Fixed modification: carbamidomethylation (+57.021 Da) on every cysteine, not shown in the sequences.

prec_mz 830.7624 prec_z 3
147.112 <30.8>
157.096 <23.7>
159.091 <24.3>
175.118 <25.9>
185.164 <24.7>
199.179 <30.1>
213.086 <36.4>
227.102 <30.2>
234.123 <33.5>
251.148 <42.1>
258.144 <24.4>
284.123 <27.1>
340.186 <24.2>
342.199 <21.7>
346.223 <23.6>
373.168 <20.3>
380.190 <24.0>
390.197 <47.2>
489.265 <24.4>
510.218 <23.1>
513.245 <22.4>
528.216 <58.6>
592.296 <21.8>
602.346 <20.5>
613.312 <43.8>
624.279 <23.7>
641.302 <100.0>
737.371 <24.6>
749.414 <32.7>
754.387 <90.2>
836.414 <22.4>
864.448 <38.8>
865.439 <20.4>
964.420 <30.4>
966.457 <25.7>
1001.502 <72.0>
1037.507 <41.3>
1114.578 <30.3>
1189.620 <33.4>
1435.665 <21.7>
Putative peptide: NFEHLIPDAPELIHDFLVNEK
Confidence: high, 99%
Close rivals: none in contention
Mods: none
Error: +2.5 ppm
Backbone bonds with an ion: 13 of 20
Organism: Homo sapiens
Neutral mass: 2489.265 Da
Order taken from the database: N1-H4, P7-D8, P10-L12, N19-E20
Peak identities:
147.112 y(1)
213.086 int. PD
227.102 int. PE
234.123 a(2)
251.148 int. HL
258.144 y(2)-H2O
284.123 int. PDA
340.186 int. PEL
373.168 y(3)-NH3
380.190 int. EHL
390.197 y(3)
489.265 y(4)
510.218 b(4)-H2O
513.245 int. IHDF
528.216 b(4)
602.346 y(5)
613.312 a(5)
624.279 b(5)-NH3
641.302 b(5)
737.371 b(6)-NH3
749.414 y(6)
754.387 b(6)
864.448 y(7)
966.457 b(8)
1001.502 y(8)
1037.507 b(9)
1114.578 y(9)

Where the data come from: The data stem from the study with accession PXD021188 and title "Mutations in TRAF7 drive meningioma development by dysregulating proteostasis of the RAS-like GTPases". Organism(s): Homo sapiens. Experimental condition: material: primary meningeal cells; extract: tryptic digest, total proteome. Proteins were subjected to digestion with trypsin. For these measurements the instrument was Q Exactive HF.